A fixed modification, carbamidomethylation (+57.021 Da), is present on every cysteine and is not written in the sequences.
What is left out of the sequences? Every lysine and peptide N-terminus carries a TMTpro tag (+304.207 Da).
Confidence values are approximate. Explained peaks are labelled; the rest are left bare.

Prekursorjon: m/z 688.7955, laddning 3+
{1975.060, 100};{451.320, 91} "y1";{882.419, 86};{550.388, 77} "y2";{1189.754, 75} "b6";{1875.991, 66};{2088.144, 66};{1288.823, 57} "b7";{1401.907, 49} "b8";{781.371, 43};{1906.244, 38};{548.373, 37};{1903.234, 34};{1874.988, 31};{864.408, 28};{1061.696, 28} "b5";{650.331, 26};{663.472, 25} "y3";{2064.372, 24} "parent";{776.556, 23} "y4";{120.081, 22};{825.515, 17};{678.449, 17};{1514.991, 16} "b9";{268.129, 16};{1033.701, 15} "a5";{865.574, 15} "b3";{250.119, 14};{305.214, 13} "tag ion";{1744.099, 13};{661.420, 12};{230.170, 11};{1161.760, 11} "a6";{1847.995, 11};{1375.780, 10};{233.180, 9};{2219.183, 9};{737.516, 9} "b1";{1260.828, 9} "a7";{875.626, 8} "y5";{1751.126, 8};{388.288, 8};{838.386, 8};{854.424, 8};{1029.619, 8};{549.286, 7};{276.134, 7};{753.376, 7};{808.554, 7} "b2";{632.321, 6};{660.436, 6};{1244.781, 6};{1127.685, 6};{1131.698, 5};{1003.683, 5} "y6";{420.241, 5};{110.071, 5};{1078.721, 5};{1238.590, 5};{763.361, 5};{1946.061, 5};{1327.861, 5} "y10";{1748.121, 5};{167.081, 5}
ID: KAGPVQVLIVK (0.99)
Calculated mass: 2063.3652 Da; Error: -0.3 ppm; Matched intensity: 40%; Bonds covered: 9 of 10; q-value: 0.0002; Measured neutral mass: 2063.365 Da; Stretches of unproven order: P4-V5

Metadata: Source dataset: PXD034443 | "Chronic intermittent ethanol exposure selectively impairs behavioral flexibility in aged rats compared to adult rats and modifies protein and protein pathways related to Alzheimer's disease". Sample species: Rattus norvegicus. The sample: material: hippocampus; time: aged (70 weeks old at start); tmt mix: ethanol gavage and water gavage rats; fraction: 24. Digestion: trypsin. The experiment used Q Exactive HF as its mass spectrometer.